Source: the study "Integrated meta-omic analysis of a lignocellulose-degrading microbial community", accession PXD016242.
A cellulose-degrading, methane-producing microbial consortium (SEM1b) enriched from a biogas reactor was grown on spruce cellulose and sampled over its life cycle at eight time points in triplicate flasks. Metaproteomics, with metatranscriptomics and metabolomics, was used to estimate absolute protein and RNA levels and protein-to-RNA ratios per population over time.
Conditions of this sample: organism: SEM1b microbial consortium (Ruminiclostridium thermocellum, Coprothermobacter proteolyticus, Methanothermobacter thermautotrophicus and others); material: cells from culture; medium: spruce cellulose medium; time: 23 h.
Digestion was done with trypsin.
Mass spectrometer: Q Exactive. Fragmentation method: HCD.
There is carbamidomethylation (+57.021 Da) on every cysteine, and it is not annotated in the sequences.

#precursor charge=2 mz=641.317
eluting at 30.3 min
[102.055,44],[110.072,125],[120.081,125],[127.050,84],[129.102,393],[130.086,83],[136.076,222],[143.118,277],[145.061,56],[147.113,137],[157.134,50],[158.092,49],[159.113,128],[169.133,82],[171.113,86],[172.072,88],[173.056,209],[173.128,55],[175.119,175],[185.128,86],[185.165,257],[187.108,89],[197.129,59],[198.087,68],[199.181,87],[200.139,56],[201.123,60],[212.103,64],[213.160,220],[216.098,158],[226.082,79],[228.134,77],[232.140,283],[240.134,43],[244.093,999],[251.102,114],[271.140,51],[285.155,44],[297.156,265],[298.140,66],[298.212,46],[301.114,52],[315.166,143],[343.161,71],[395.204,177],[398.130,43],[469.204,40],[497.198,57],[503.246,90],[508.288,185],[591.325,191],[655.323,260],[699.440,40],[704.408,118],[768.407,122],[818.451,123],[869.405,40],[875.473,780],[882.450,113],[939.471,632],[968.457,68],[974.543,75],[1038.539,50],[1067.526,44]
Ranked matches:
  GDAVGNIM[Oxidation]LYGR	0.99
Mods: oxidation on M8
Formula: C54H88N16O18S
Calculated monoisotopic mass: 1280.6183 Da
Explained intensity: 65%
Bond coverage: 10 of 11
Source protein: Homoserine dehydrogenase (Cthe_0290, A3DC50)
Position in protein: 288-299
Observed mass: 1280.619 Da
Order taken from the database: G1-D2
Ion assignments:
[102.055,44] "?",[110.072,125] "?",[120.081,125] "?",[127.050,84] "?",[129.102,393] "?",[130.086,83] "?",[136.076,222] "immonium Y",[143.118,277] "internal AV-CO",[145.061,56] "a2",[147.113,137] "?",[157.134,50] "?",[158.092,49] "y1-NH3",[159.113,128] "?",[169.133,82] "?",[171.113,86] "internal AV",[172.072,88] "internal GN",[173.056,209] "b2",[173.128,55] "?",[175.119,175] "y1",[185.128,86] "?",[185.165,257] "?",[187.108,89] "?",[197.129,59] "?",[198.087,68] "?",[199.181,87] "?",[200.139,56] "internal NI-CO",[201.123,60] "?",[212.103,64] "?",[213.160,220] "?",[216.098,158] "a3",[226.082,79] "b3-H2O",[228.134,77] "internal NI",[232.140,283] "y2",[240.134,43] "?",[244.093,999] "b3",[251.102,114] "?",[271.140,51] "internal VGN",[285.155,44] "internal GNI",[297.156,265] "?",[298.140,66] "?",[298.212,46] "?",[301.114,52] "?",[315.166,143] "a4",[343.161,71] "b4",[395.204,177] "y3",[398.130,43] "?",[469.204,40] "?",[497.198,57] "b6-NH3",[503.246,90] "?",[508.288,185] "y4",[591.325,191] "y5-CH4SO",[655.323,260] "y5",[699.440,40] "?",[704.408,118] "y6-CH4SO",[768.407,122] "y6",[818.451,123] "y7-CH4SO",[869.405,40] "?",[875.473,780] "y8-CH4SO",[882.450,113] "y7",[939.471,632] "y8",[968.457,68] "?",[974.543,75] "y9-CH4SO",[1038.539,50] "y9",[1067.526,44] "?"